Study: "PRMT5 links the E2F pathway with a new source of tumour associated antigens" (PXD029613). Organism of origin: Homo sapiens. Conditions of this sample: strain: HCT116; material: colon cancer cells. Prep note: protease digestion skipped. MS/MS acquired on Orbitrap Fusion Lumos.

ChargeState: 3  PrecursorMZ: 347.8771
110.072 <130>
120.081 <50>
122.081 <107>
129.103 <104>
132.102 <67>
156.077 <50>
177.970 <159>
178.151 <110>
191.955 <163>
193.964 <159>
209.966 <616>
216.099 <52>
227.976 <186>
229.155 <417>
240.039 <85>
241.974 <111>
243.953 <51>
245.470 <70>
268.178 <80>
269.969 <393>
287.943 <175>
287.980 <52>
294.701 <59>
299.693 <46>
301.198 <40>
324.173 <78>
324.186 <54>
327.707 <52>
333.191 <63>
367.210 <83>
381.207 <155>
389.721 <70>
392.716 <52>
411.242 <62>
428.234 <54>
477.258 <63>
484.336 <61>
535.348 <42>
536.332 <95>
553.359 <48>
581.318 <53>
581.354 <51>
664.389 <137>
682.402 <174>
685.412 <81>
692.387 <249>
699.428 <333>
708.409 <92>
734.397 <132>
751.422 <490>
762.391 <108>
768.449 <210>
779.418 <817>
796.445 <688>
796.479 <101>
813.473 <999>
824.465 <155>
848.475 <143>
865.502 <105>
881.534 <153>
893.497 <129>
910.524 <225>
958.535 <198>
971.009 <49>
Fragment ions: 132.102 y1, 229.155 y2, 268.178 b2-NH3, 484.336 b4, 553.359 b5-H2O, 682.402 b6-NH3, 699.428 b6, 796.445 b7-NH3, 813.473 b7, 893.497 b8-NH3, 910.524 b8
Rank 1: KRAKSQNPL
Assignment confidence: 0.99
Other possibilities: none in contention
Elemental formula: C44H80N16O13 | Backbone bonds with an ion: 4 of 8 | Protein: Probable ATP-dependent RNA helicase DDX56 (DDX56, Q9NY93) | Precursor neutral mass: 1040.609 Da | Residues the ladder does not order: K1-K4, S5-Q6